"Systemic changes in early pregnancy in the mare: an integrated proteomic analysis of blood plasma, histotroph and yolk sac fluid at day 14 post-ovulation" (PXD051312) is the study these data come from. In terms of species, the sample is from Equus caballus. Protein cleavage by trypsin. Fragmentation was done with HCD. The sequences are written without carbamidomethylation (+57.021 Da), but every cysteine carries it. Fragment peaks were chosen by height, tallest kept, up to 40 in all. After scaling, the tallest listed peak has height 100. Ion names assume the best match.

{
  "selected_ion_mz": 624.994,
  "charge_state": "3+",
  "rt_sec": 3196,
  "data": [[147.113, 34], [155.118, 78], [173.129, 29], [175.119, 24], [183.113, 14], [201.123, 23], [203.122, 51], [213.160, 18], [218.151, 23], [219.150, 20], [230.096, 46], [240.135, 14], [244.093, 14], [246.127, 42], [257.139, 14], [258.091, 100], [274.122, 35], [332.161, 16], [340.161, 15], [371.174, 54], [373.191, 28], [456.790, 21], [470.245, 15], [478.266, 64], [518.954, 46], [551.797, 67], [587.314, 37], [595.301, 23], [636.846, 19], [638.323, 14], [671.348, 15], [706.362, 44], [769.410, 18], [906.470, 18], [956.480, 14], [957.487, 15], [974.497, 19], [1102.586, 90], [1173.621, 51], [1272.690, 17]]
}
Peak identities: 147.11 -> y1, 201.12 -> y2-NH3, 203.12 -> a2, 218.15 -> y2, 371.17 -> int(PCL), 373.19 -> int(CLV), 470.25 -> int(PCLV), 551.80 -> y11++, 587.31 -> y12++, 636.85 -> y13++, 906.47 -> y9, 1102.59 -> y11, 1173.62 -> y12, 1272.69 -> y13
Best match: VMPCLVAPVAGRESSTAK, probability 0.90
Mods: only the fixed ones
Monoisotopic mass: 1871.9597 Da
Share of listed intensity explained: 41%
Cleavages seen: 6 of 17
Protein: Filamin B (FLNB, A0A5F5PVA4)
Location: 988-1005
Order not shown by the fragments: V1-L5, P8-V9, A10-T16